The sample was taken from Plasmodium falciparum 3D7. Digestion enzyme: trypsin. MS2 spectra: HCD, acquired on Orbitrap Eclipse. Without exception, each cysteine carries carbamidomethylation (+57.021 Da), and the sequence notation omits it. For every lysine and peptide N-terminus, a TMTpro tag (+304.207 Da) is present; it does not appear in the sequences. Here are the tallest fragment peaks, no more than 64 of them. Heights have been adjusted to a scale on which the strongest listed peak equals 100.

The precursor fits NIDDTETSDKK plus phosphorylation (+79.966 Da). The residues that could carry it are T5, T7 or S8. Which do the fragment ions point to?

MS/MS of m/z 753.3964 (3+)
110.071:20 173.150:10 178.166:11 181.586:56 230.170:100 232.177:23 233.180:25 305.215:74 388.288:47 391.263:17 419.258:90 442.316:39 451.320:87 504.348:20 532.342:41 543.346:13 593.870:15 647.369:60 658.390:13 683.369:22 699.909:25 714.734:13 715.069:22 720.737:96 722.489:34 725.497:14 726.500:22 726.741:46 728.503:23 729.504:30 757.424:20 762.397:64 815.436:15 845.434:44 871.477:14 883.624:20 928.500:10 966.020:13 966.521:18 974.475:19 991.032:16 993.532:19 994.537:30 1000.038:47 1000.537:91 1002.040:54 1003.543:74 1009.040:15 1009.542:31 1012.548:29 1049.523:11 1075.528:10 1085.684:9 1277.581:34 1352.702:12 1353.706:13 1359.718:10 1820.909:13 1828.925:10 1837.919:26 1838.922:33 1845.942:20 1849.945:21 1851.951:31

Ion evidence (y5^2 at 593.870 and y6^2 at 658.390) fits T5, not T7. y4^2 at 543.346, y5^2 at 593.870 and y6^2 at 658.390: consistent with T5, not with S8. Result: site T5, NIDDT(+79.97)ETSDKK.

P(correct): 99%
What each peak is:
intact tag: 305.215
a1: 391.263
b1: 419.258
y2^2: 442.316
y1: 451.320
a2: 504.348
b2: 532.342
y4^2: 543.346
y5^2: 593.870
b3: 647.369
y6^2: 658.390
y7-H3PO4^2: 699.909
precursor-H3PO4^3: 720.737
y8-H3PO4^2: 757.424
b4: 762.397
b5-H3PO4: 845.434
y10-H3PO4^2: 871.477
y2: 883.624
b6-H3PO4: 974.475
b7-H3PO4: 1075.528
y4: 1085.684
b9-H3PO4: 1277.581